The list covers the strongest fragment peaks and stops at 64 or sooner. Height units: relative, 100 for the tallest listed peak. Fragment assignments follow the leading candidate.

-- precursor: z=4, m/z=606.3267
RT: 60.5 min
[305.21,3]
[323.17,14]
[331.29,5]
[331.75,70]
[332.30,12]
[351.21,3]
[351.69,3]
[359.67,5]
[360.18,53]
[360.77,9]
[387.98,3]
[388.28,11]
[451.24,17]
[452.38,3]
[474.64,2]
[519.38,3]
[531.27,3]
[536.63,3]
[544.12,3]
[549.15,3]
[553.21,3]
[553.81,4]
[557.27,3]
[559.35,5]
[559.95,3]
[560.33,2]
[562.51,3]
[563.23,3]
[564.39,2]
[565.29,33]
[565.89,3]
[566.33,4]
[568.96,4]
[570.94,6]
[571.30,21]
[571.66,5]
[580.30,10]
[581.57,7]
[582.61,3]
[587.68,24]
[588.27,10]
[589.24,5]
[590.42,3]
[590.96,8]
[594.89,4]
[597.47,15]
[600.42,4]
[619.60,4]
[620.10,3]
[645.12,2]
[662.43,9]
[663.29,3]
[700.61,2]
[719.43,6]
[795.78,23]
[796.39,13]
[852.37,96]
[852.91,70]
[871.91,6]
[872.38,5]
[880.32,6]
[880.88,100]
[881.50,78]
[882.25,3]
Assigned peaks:
m/z 451.24: y1
m/z 565.29: y2
m/z 662.43: y3
m/z 331.75: y3++
m/z 719.43: y4
m/z 360.18: y4++
m/z 580.30: y8++
m/z 795.78: b12++
m/z 852.37: b13++
m/z 880.88: b14++
m/z 571.30: y8-H2O++
m/z 452.38: y1 M+1
m/z 663.29: y3 M+1
Call: (tmtpro)-YSNTVLHSGPDDIGPNK(tmtpro)
Match probability: 0.99
Chemical formula: C94[13C]14H170N24[15N]4O34
Monoisotopic mass: 2421.2785 Da
Mass error: -0.3 ppm
Matched intensity: 52%
Protein: Acetolactate synthase (KY5_5671, A0A291QG58)
Organism: Streptomyces formicae

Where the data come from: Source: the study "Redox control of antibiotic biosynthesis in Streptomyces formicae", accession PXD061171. Species sampled: Streptomyces formicae. Experimental condition: material: whole-cell biomass; medium: SFM agar; time: 5 days growth. enzyme=trypsin. MS2 spectra: CID, acquired on Orbitrap Eclipse. Fragment masses are of low resolution, good to about 0.5 m/z.